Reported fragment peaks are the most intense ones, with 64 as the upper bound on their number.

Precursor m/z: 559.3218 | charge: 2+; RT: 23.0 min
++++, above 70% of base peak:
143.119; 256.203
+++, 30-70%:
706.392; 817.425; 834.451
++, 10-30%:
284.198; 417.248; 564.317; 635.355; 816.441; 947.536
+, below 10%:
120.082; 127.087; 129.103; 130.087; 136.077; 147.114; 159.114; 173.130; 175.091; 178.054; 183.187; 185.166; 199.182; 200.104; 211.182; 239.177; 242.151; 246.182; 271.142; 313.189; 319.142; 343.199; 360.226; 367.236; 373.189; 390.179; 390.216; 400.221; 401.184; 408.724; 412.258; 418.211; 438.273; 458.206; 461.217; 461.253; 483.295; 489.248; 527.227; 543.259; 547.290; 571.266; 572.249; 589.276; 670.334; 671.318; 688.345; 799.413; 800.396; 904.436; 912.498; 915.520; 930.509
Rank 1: [Carbamidomethyl]-LLQAAFGNVK, probability 0.85
Monoisotopic mass: 1116.6291 Da
Error: -0.1 ppm
Share of listed intensity explained: 84%
Backbone bonds with an ion: 9 of 9
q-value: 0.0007
Ion assignments:
120.082  immonium F
129.103  y1-H2O
130.087  y1-NH3
143.119  a1
147.114  y1
200.104  int QA
242.151  int LQ
246.182  y2
256.203  a2
271.142  int QAA
284.198  b2
313.189  int LQA
319.142  int FGN
343.199  y3-NH3
360.226  y3
390.179  int AFGN
400.221  y4-NH3
412.258  b3
417.248  y4
418.211  int QAAF
483.295  b4
547.290  y5-NH3
564.317  y5
635.355  y6
706.392  y7
817.425  y8-NH3
834.451  y8
930.509  y9-NH3
947.536  y9

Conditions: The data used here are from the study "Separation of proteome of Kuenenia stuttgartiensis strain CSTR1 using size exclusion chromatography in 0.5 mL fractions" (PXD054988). The biological source of the sample is Candidatus Kuenenia stuttgartensis. Sample details: run type: fraction series; strain: CSTR1; material: cell extract; extract: size exclusion fraction F18 (0.5 mL); fraction: F18. Proteolytic enzyme: trypsin. The instrument was Orbitrap Fusion, and the fragmentation method was HCD.